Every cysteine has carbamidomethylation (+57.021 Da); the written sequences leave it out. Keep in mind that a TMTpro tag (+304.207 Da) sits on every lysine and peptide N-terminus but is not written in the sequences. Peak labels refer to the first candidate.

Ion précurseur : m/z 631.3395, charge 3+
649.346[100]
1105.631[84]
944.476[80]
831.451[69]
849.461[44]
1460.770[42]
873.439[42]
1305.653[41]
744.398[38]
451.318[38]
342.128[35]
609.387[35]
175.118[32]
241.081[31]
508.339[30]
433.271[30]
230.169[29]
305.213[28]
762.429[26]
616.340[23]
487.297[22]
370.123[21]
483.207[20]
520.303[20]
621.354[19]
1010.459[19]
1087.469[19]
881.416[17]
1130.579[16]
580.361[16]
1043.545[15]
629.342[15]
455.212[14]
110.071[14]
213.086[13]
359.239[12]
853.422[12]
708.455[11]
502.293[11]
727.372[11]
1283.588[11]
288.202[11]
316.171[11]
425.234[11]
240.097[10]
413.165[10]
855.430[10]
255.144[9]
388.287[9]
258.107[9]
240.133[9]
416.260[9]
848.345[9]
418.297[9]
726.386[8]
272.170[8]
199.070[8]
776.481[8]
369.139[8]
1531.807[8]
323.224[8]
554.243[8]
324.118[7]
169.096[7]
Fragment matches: 175.118 y1 +R; 288.202 y2 +L; 359.239 y3 +A; 487.297 y4 +Q; 616.340 y5 +E; 744.398 y6 +Q; 873.439 y7 +E; 944.476 y8 +A; 1043.545 y9 +V; 1130.579 y10 +S; 433.271 b1 +Q; 520.303 b2 +S; 649.346 b3 +E; 762.429 b4 +L; 849.461 b5 +S; 726.386 y6-H2O; 727.372 y6-NH3; 855.430 y7-H2O; 502.293 b2-H2O; 831.451 b5-H2O; 621.354 a3; 240.097 int. EQ-H2O; 258.107 int. EQ; 305.213 whole tag
First choice: QSELSVAEQEQALR [firm]
PTMs: only the fixed ones; Molecular formula: C73[13C]7H135N21[15N]2O29; Explained intensity: 49%; Cleavages seen: 13 of 13; From protein: Coiled-coil domain-containing protein 22 (Ccdc22, Q9JIG7); Location: 371-384; Species: Mus musculus; Measured neutral mass: 1890.997 Da

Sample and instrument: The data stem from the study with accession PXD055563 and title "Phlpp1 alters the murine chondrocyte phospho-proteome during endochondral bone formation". This one is from Mus musculus. The study asks whether the phosphatases Phlpp1 and Phlpp2 regulate endochondral ossification and how their loss changes chondrocyte signaling. Chondrocytes from wild type, Phlpp1-/-, Phlpp2-/- and Phlpp1/2 double knockout mice were profiled by TMTpro-multiplexed total and phospho-proteomics, alongside transcriptomics. Digestion: trypsin. The spectra were recorded on Orbitrap Fusion Lumos.